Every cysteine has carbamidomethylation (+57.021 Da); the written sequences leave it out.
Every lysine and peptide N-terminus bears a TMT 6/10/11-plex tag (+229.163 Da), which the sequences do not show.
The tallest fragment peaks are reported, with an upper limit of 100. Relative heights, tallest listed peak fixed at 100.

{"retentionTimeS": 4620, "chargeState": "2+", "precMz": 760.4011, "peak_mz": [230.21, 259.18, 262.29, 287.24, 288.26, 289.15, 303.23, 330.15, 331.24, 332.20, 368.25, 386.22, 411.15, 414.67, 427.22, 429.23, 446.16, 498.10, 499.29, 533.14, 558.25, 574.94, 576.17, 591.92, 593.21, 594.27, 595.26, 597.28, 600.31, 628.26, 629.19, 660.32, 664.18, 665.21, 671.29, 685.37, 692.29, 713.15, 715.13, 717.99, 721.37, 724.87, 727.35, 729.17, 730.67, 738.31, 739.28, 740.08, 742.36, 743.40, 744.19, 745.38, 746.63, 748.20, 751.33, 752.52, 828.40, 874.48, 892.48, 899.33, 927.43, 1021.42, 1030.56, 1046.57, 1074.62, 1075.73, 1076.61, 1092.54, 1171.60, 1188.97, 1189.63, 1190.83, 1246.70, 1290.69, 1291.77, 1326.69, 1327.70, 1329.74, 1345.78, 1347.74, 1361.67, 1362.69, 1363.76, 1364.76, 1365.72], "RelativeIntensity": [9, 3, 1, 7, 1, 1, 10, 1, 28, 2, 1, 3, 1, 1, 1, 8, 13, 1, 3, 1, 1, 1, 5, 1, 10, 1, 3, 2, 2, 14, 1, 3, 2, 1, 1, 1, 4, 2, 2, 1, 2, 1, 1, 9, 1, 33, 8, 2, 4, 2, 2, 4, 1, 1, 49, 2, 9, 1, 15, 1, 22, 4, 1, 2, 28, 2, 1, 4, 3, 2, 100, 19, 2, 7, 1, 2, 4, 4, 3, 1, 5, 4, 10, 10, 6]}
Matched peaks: 446.16 (y4) | 593.21 (y5 +F) | 692.29 (y6 +V) | 892.48 (y8 +EA) | 1021.42 (y9 +E) | 1092.54 (y10 +A) | 1189.63 (y11 +P) | 595.26 (y11++) | 331.24 (b1 +T) | 499.29 (b3 +PA) | 628.26 (b4 +E) | 828.40 (b6 +EA) | 927.43 (b7 +V) | 1074.62 (b8 +F) | 1171.60 (b9 +P) | 1345.78 (b11 +SS) | 429.23 (y4-NH3) | 576.17 (y5-NH3) | 745.38 (y7-H2O) | 1327.70 (b11-H2O) | 303.23 (a1) | 600.31 (a4) | 1046.57 (a8) | 751.33 (parent-H2O++) | 594.27 (y5 isotope) | 629.19 (b4 isotope) | 1075.73 (b8 isotope) | 1190.83 (y11 isotope)
Call: TPAEEAVFPSSR (confidence 0.99)
PTMs: only the fixed ones; Calculated monoisotopic mass: 1518.7881 Da; Mass error: -0.3 ppm; Cleavages seen: 9 of 11; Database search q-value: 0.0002; Measured neutral mass: 1518.788 Da

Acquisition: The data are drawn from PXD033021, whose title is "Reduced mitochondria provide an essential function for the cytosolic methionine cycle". The sample is from Paratrimastix pyriformis. Recorded for this sample: material: cells; tmt channels: differential centrifugation subcellular fractions (LOPIT). enzyme=trypsin. The instrument was Orbitrap Fusion, and the fragmentation method was CID. The fragment scans are low resolution (about ±0.5 m/z).